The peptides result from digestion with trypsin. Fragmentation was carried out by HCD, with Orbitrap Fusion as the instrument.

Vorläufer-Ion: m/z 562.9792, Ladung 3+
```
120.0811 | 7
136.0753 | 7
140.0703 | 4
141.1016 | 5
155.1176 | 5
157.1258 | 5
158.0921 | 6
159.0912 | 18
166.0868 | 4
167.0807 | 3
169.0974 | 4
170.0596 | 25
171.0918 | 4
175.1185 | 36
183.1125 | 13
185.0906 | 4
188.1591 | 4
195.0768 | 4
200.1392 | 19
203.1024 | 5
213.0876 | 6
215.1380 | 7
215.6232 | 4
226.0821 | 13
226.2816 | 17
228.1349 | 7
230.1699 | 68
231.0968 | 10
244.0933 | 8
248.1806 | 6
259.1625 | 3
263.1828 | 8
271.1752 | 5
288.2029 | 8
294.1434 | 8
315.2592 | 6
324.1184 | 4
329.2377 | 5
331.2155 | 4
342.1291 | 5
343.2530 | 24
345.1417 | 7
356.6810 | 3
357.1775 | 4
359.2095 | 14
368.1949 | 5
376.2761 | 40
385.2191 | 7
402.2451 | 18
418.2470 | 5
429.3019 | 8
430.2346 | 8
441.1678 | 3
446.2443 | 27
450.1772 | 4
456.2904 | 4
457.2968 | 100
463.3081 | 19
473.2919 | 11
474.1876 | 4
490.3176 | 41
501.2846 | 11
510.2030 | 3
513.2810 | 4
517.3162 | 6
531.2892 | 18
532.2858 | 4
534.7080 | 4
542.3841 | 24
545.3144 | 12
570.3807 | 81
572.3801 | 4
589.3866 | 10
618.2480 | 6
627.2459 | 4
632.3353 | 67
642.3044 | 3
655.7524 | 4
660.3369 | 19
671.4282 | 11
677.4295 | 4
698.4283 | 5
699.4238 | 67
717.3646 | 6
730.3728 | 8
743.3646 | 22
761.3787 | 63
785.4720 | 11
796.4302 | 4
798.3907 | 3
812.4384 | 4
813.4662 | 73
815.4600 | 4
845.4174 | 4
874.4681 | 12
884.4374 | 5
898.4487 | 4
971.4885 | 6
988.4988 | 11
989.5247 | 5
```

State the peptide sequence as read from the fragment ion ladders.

Since the precursor at m/z 562.9792 has charge 3+, its neutral mass is 1685.916 Da.

y series, C-terminal end first, starting from the mass of water plus a proton (19.018):
y1 175.1185: +156.1007 = R
y2 288.2029: +113.0844 = L/I
y3 402.2451: +114.0422 = N
y4 531.2892: +129.0441 = E
y5 632.3353: +101.0461 = T
y6 761.3787: +129.0434 = E
y7 874.4681: +113.0894 = L/I
y8 988.4988: +114.0307 = N
MH+ exceeds the last y ion by 698.42, corresponding to an open gap

b ions, from the N-terminus, starting at a proton (1.007):
b1 343.2530: +342.2457 = L/I with the terminal +229.16
b2 457.2968: +114.0438 = N
b3 570.3807: +113.0839 = L/I
b4 699.4238: +129.0431 = E
b5 813.4662: +114.0424 = N

Assigned peptide [TMT6plex]-LNLENIETENIR, theoretical mass 1685.915 Da. These steps cannot tell L from I.

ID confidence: near certain, 99%
Peak annotations: y1-NH3 at 158.0921; y1 at 175.1185; internal NL-CO at 200.1392; internal ET-CO at 203.1024; internal ET-H2O at 213.0876; internal EN-H2O at 226.0821; internal NL at 228.1349; intact tag at 230.1699; internal ET at 231.0968; internal EN at 244.0933; y2-NH3 at 271.1752; y2 at 288.2029; a1 at 315.2592; b1 at 343.2530; internal TEN at 345.1417; internal NLE at 357.1775; y3-NH3 at 385.2191; y3 at 402.2451; a2 at 429.3019; b2 at 457.2968; y4-H2O at 513.2810; y4 at 531.2892; a3 at 542.3841; b3 at 570.3807; y5 at 632.3353; a4 at 671.4282; b4 at 699.4238; y6-H2O at 743.3646; y6 at 761.3787; a5 at 785.4720; b5 at 813.4662; y7 at 874.4681; y8 at 988.4988